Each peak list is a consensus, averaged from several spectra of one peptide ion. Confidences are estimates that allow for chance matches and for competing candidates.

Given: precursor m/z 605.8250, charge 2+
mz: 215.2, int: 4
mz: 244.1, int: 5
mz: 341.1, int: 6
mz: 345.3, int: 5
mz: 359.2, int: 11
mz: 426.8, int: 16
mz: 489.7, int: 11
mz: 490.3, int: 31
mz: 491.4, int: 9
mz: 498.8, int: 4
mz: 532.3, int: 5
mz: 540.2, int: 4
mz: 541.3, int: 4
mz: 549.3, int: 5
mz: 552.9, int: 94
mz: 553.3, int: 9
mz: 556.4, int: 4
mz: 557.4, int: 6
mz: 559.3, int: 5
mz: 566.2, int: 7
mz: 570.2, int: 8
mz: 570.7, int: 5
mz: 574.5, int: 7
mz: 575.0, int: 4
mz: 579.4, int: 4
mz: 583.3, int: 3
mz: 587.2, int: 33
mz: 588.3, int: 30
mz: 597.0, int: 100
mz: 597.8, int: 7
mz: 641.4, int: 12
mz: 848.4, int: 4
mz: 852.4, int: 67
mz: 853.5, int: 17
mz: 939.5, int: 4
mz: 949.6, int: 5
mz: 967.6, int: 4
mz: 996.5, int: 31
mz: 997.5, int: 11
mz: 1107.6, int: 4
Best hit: LTGSPNPQATPK [99%]
Matched intensity: 54% | Bonds covered: 6 of 11 | Source protein: Uncharacterized J domain-containing protein C17A3.05c (pi041, O13633) | Location: 55-66
Labelled peaks: 215.2 (b2) | 341.1 (b4-H2O) | 345.3 (y3) | 359.2 (b4) | 426.8 (y8^2) | 489.7 (y10-H2O^2) | 498.8 (y10^2) | 549.3 (y11^2) | 553.3 (b6-NH3) | 570.2 (b6) | 597.0 (parent-H2O^2) | 641.4 (y6) | 848.4 (b9-H2O) | 852.4 (y8) | 853.5 (y8 iso1) | 949.6 (b10-H2O) | 967.6 (b10) | 996.5 (y10) | 997.5 (y10 iso1)

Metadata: Species of origin: Schizosaccharomyces pombe. The fragmentation method was CID. Fragment masses are of low resolution, good to about 0.5 m/z.